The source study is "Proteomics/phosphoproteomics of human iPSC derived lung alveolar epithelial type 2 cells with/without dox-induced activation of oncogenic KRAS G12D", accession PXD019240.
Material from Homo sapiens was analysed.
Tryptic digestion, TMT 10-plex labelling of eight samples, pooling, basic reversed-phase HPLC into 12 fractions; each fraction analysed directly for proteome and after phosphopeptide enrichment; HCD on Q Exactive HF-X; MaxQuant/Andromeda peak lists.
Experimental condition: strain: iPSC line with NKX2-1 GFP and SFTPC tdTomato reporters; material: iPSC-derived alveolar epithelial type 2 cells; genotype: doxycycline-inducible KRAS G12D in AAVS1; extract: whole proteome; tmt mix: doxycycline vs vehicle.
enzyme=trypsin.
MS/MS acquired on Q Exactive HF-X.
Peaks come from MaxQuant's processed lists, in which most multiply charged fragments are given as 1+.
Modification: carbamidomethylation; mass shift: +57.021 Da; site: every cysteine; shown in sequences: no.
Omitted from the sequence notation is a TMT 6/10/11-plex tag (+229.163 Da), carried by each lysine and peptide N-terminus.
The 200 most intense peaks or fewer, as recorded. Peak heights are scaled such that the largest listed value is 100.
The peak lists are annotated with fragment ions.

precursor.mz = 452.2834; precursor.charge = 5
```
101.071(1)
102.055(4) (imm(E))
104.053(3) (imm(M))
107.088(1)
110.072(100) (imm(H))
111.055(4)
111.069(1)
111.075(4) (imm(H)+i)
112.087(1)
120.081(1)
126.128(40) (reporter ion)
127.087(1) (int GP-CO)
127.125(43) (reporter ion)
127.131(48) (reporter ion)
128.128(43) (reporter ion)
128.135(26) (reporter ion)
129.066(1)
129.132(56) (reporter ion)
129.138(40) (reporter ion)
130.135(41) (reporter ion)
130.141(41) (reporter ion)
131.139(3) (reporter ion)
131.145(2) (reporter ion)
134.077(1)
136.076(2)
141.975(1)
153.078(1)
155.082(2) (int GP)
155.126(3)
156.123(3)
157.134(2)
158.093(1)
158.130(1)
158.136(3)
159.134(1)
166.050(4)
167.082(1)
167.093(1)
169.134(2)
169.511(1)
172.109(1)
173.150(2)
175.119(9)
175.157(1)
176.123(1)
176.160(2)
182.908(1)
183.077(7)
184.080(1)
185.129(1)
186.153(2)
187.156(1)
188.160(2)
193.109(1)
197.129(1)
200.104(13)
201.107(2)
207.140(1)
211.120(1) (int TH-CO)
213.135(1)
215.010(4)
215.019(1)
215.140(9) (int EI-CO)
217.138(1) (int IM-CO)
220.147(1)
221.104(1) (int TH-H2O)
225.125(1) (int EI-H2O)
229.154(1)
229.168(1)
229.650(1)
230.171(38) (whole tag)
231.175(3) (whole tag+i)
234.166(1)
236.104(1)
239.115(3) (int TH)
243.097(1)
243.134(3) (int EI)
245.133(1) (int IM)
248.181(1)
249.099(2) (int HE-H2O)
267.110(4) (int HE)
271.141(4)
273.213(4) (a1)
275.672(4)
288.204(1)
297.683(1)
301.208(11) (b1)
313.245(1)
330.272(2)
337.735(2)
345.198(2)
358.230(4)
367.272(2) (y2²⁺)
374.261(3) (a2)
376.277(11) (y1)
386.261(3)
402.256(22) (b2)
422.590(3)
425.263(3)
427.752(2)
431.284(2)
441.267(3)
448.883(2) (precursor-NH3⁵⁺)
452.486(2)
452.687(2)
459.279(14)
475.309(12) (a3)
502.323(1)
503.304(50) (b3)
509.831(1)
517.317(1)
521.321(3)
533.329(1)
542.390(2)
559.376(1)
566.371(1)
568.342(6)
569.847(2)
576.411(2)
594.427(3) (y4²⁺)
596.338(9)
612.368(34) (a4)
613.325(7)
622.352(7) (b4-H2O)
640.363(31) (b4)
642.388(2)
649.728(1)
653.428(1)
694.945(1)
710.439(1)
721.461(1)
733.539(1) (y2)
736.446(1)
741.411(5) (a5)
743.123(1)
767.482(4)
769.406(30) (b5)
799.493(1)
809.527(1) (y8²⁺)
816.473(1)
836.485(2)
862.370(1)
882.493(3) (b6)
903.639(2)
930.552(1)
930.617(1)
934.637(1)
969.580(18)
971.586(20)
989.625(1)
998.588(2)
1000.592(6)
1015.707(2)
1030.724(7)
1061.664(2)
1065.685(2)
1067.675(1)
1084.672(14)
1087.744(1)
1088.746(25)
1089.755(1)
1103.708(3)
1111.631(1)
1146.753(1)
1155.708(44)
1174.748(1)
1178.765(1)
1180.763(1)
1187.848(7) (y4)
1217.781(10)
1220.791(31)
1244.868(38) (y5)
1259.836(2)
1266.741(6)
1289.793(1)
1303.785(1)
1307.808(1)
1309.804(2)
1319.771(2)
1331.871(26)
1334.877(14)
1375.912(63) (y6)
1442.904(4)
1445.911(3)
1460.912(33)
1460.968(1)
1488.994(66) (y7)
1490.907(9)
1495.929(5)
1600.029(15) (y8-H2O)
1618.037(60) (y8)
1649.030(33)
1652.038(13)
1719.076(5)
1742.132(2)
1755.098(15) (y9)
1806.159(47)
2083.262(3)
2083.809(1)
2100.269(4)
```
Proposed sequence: ATTHEIMGPKKK - 99%
Calculated mass: 2256.3799 Da
Precursor error: +0.3 ppm
Bond coverage: 10 of 11
Order not shown by the fragments: P9-K10